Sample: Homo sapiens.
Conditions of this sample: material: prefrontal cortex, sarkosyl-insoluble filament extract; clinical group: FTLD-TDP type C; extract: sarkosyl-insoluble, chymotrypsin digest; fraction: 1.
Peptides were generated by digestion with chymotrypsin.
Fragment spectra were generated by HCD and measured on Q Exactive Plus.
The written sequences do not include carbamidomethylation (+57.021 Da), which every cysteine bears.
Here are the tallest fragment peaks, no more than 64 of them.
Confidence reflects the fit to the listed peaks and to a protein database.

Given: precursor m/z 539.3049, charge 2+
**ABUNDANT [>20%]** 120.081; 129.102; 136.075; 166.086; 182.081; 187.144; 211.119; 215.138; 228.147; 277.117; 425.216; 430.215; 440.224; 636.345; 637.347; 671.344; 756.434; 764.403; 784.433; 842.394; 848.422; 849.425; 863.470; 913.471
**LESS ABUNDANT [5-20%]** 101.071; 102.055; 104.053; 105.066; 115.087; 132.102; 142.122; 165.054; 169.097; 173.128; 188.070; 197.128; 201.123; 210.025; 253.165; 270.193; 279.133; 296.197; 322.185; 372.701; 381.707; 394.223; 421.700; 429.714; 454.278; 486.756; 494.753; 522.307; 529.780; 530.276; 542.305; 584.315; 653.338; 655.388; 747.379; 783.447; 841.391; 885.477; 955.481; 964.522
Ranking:
#1 LTVQNTVRF (prob. 0.99)
Molecular formula: C48H80N14O14
Explained intensity: 26%
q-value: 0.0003
Source protein: Acyl-coenzyme A thioesterase 9, mitochondrial (ACOT9, Q9Y305)
Taxon: Homo sapiens
Neutral mass: 1076.595 Da
Residues whose order the peaks leave open: T6-V7
Annotation: 101.071 imm(Q); 120.081 imm(F); 166.086 y1; 187.144 a2; 197.128 b2-H2O; 215.138 b2; 296.197 b3-H2O; 322.185 y2; 522.307 y4; 636.345 y5; 747.379 y6-NH3; 764.403 y6; 863.470 y7; 964.522 y8